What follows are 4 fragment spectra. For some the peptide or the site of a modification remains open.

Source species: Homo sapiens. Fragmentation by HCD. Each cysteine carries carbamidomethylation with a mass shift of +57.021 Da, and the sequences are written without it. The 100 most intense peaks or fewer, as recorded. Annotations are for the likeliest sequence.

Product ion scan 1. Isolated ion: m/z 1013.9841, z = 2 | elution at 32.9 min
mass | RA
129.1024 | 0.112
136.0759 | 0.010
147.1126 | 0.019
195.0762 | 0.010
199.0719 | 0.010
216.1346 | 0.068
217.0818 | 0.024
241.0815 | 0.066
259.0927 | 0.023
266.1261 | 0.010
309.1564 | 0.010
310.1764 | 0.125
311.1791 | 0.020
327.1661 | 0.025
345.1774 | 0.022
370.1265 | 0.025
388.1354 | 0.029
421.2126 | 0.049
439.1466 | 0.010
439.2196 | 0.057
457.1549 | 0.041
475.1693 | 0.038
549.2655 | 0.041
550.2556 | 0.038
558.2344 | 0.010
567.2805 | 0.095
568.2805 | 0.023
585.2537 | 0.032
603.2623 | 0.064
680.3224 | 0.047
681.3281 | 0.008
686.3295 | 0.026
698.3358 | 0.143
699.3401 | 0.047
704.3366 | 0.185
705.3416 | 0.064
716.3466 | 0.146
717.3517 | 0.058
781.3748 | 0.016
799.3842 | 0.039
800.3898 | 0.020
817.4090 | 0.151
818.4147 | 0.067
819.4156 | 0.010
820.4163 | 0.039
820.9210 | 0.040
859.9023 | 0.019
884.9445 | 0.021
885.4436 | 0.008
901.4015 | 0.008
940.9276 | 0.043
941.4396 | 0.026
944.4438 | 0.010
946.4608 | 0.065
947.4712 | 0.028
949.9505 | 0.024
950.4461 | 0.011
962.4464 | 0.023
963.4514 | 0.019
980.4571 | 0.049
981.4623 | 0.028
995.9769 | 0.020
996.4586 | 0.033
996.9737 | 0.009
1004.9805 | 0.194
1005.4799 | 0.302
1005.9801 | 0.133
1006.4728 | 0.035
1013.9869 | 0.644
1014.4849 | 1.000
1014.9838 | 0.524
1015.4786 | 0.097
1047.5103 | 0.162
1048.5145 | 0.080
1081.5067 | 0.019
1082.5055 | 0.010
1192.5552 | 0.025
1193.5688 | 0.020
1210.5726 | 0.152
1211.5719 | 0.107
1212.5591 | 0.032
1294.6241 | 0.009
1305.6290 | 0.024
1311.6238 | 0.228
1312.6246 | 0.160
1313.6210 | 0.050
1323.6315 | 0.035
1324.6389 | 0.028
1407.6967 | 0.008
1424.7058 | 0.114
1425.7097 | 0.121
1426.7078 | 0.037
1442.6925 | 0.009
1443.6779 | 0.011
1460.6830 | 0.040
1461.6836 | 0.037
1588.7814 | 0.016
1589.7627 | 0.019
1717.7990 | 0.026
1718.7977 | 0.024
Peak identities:
129.1024 y1-H2O
136.0759 imm Y
147.1126 y1
199.0719 int. ES-H2O
216.1346 int. SK
217.0818 int. ES
241.0815 b2-H2O
259.0927 b2
266.1261 int. HQ
310.1764 y2
311.1791 y2 M+1
327.1661 int. ESK-H2O
345.1774 int. ESK
370.1265 b3-H2O
388.1354 b3
421.2126 y3-H2O
439.2196 y3
457.1549 b4-H2O
475.1693 b4
549.2655 y4-H2O
550.2556 y4-NH3
558.2344 int. HQEY
567.2805 y4
568.2805 y4 M+1
585.2537 b5-H2O
603.2623 b5
686.3295 y5-H2O
698.3358 b6-H2O
699.3401 b6-H2O M+1
704.3366 y5
705.3416 y5 M+1
716.3466 b6
717.3517 b6 M+1
799.3842 b7-H2O
800.3898 b7-H2O M+1
820.4163 y13++
820.9210 y13++ M+1
884.9445 y14++
885.4436 y14++ M+1
940.9276 b15++
946.4608 y7
947.4712 y7 M+1
962.4464 b8-H2O
963.4514 b8-H2O M+1
980.4571 b8
981.4623 b8 M+1
1004.9805 precursor-H2O++
1005.4799 precursor-NH3++
1005.9801 precursor-NH3++ M+1
1006.4728 precursor-NH3++ M+2
1013.9869 precursor++
1014.4849 precursor++ M+1
1014.9838 precursor++ M+2
1015.4786 precursor++ M+3
1047.5103 y8
1048.5145 y8 M+1
1081.5067 b9
1082.5055 b9 M+1
1210.5726 y9
1211.5719 y9 M+1
1305.6290 b11-H2O
1311.6238 y10
1312.6246 y10 M+1
1313.6210 y10 M+2
1323.6315 b11
1324.6389 b11 M+1
1424.7058 y11
1425.7097 y11 M+1
1426.7078 y11 M+2
1442.6925 b12-H2O
1443.6779 b12-NH3
1460.6830 b12
1461.6836 b12 M+1
1717.7990 b14
1718.7977 b14 M+1
Best match: EEESKLTYTEIHQEYK (99%)
PTMs: none
Precursor mass error: +0.3 ppm
Protein match: Cilia- and flagella-associated protein 36 (CFAP36, Q96G28)
Protein positions: 43-58

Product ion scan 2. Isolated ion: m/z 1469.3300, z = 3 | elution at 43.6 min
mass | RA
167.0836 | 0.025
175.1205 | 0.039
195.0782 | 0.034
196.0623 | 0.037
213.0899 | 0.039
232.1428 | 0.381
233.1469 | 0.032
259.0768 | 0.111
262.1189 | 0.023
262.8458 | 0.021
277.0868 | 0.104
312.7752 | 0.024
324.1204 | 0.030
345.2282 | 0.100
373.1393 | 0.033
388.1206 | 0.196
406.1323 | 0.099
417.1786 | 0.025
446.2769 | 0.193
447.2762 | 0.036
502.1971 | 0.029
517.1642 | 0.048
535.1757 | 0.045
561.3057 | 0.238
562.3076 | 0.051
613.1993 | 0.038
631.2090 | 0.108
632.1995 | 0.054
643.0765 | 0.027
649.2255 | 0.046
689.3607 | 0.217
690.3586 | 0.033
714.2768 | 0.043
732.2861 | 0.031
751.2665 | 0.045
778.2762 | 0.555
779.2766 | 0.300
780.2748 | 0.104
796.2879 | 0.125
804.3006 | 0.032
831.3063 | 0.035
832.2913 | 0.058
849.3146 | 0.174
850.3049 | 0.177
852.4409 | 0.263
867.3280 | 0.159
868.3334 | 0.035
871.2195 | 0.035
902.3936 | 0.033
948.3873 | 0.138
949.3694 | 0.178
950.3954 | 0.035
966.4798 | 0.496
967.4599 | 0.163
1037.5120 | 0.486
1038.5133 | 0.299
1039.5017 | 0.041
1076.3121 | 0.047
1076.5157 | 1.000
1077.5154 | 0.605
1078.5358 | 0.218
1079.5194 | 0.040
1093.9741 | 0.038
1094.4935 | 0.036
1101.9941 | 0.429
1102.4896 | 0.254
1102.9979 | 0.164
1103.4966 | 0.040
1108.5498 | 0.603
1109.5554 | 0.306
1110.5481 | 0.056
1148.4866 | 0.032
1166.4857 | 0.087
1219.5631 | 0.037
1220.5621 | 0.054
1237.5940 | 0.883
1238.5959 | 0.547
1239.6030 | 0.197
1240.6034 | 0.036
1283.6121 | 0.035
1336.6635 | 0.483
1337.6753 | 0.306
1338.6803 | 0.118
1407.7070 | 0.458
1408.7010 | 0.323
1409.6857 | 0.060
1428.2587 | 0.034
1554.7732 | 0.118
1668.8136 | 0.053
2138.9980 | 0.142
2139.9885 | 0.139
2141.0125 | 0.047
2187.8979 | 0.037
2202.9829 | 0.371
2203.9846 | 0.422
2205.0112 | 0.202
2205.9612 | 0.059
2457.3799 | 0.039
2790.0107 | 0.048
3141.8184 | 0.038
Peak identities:
175.1205 y1
232.1428 y2
233.1469 y2 M+1
262.1189 int. NF
345.2282 y3
373.1393 int. EEN
446.2769 y4
447.2762 y4 M+1
561.3057 y5
562.3076 y5 M+1
689.3607 y6
690.3586 y6 M+1
966.4798 y8
1037.5120 y9
1038.5133 y9 M+1
1108.5498 y10
1109.5554 y10 M+1
1220.5621 y11-NH3
1237.5940 y11
1238.5959 y11 M+1
1239.6030 y11 M+2
1240.6034 y11 M+3
1336.6635 y12
1337.6753 y12 M+1
1338.6803 y12 M+2
1407.7070 y13
1408.7010 y13 M+1
1554.7732 y14
1668.8136 y15
Best match: TCEVDALKGTNESLERQMREMEENFAVEAANYQDTIGR at M+1 (35%); TCEVDALKGTNESLERQ(deam)MREMEENFAVEAANYQDTIGR (30%); TCEVDALKGTN(deam)ESLERQMREMEENFAVEAANYQDTIGR (25%)
Protein match: Vimentin (VIM, P08670)
Protein positions: 327-364

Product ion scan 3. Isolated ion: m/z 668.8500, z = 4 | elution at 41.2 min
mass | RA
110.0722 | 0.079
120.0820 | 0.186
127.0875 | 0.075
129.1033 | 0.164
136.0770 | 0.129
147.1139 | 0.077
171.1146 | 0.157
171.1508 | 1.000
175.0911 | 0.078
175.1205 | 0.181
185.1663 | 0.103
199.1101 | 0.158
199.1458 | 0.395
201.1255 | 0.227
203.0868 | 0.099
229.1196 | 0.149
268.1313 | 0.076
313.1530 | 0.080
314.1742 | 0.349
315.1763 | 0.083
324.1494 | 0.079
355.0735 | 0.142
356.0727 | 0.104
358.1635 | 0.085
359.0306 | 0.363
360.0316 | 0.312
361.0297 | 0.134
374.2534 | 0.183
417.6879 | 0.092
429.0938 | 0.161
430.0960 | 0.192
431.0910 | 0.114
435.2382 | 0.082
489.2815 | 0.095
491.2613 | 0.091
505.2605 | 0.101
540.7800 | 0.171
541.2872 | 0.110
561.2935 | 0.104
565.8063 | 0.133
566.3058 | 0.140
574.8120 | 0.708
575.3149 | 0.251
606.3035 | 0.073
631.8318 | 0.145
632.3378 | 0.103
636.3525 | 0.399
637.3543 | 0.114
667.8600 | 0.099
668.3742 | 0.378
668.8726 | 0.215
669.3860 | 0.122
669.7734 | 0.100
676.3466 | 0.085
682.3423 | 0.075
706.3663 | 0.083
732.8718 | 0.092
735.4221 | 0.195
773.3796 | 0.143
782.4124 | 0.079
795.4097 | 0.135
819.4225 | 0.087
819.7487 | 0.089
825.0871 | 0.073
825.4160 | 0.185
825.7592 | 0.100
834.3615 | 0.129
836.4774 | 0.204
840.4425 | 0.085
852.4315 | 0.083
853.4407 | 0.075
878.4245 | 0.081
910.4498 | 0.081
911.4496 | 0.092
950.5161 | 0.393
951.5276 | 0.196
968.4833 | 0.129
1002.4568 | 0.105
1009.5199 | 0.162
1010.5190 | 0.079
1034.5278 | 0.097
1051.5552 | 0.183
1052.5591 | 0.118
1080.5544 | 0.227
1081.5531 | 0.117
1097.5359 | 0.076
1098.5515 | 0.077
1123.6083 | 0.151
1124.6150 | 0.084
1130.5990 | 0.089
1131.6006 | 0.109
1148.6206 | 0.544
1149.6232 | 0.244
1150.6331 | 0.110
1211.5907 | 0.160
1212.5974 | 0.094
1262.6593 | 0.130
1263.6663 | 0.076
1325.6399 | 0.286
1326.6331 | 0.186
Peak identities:
120.0820 imm F
175.1205 y1
313.1530 int. NPT
374.2534 y3
489.2815 y4
565.8063 y10-H2O++
566.3058 y10-NH3++
574.8120 y10++
575.3149 y10++ M+1
631.8318 y11++
632.3378 y11++ M+1
636.3525 y5
637.3543 y5 M+1
732.8718 y13++
735.4221 y6
782.4124 y14++
836.4774 y7
950.5161 y8
951.5276 y8 M+1
1034.5278 y9-NH3
1051.5552 y9
1052.5591 y9 M+1
1130.5990 y10-H2O
1131.6006 y10-NH3
1148.6206 y10
1149.6232 y10 M+1
1150.6331 y10 M+2
1262.6593 y11
1263.6663 y11 M+1
Best match: (ac)-RLIGDAAKNQVAMNPTNTVFDAKR (90%)
PTMs: acetylation on the N-terminus
Precursor mass error: -5.8 ppm
Protein match: Heat shock cognate 71 kDa protein (HSPA8, P11142)
Protein positions: 49-72

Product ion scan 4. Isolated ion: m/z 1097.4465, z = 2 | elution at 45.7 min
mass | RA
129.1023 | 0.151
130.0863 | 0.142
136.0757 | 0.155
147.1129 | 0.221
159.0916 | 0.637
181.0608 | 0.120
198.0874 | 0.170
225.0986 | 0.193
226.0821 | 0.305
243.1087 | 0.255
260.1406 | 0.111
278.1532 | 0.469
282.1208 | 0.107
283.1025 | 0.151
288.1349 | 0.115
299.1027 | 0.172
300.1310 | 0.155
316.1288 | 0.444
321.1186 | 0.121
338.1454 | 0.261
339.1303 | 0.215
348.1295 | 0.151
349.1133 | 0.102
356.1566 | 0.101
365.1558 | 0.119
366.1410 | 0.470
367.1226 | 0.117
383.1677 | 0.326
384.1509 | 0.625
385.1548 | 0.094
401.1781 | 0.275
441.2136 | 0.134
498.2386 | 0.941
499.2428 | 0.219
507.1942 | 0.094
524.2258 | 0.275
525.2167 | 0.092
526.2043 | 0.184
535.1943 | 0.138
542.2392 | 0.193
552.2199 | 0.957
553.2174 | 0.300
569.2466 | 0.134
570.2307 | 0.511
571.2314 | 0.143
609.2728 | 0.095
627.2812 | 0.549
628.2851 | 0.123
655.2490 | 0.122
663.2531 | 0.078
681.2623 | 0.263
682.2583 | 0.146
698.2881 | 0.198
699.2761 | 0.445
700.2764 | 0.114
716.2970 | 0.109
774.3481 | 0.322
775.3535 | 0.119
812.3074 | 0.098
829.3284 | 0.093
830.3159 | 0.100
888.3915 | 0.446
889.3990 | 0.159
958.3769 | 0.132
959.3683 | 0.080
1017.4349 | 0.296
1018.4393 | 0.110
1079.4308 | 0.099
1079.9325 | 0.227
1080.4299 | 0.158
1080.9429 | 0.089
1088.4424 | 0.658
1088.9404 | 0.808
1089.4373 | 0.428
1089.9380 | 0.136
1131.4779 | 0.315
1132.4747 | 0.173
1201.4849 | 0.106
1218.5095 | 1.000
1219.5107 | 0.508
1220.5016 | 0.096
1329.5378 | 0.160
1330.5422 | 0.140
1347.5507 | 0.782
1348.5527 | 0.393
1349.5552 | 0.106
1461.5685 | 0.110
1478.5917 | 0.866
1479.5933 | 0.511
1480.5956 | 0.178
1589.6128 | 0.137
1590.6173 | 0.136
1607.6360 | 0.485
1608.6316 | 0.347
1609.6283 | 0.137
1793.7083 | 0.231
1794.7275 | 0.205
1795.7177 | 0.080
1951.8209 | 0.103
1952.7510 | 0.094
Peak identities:
129.1023 y1-H2O
130.0863 y1-NH3
136.0757 imm Y
147.1129 y1
159.0916 imm W
225.0986 b2-H2O
226.0821 b2-NH3
243.1087 b2
260.1406 y2-H2O
278.1532 y2
282.1208 b3-H2O
283.1025 b3-NH3
288.1349 int. TW
300.1310 b3
316.1288 int. WE
383.1677 b4-H2O
384.1509 b4-NH3
385.1548 b4-NH3 M+1
401.1781 b4
441.2136 y3
498.2386 y4
499.2428 y4 M+1
569.2466 b5-H2O
570.2307 b5-NH3
571.2314 b5-NH3 M+1
609.2728 y5-H2O
627.2812 y5
628.2851 y5 M+1
698.2881 b6-H2O
699.2761 b6-NH3
700.2764 b6-NH3 M+1
716.2970 b6
774.3481 y6
775.3535 y6 M+1
829.3284 b7-H2O
830.3159 b7-NH3
888.3915 y7
889.3990 y7 M+1
958.3769 b8-H2O
1017.4349 y8
1018.4393 y8 M+1
1088.4424 precursor-H2O++
1088.9404 precursor-H2O++ M+1
1089.4373 precursor-H2O++ M+2
1089.9380 precursor-H2O++ M+3
1131.4779 y9
1132.4747 y9 M+1
1201.4849 y10-NH3
1218.5095 y10
1219.5107 y10 M+1
1329.5378 y11-H2O
1330.5422 y11-H2O M+1
1347.5507 y11
1348.5527 y11 M+1
1349.5552 y11 M+2
1461.5685 y12-NH3
1478.5917 y12
1479.5933 y12 M+1
1480.5956 y12 M+2
1589.6128 y13-H2O
1590.6173 y13-H2O M+1
1607.6360 y13
1608.6316 y13 M+1
1609.6283 y13 M+2
1793.7083 y14
Best match: QNGTWEMESNENFEGYMK (99%)
PTMs: none
Precursor mass error: +0.2 ppm
Protein match: Retinol-binding protein 2 (RBP2, P50120)
Protein positions: 5-22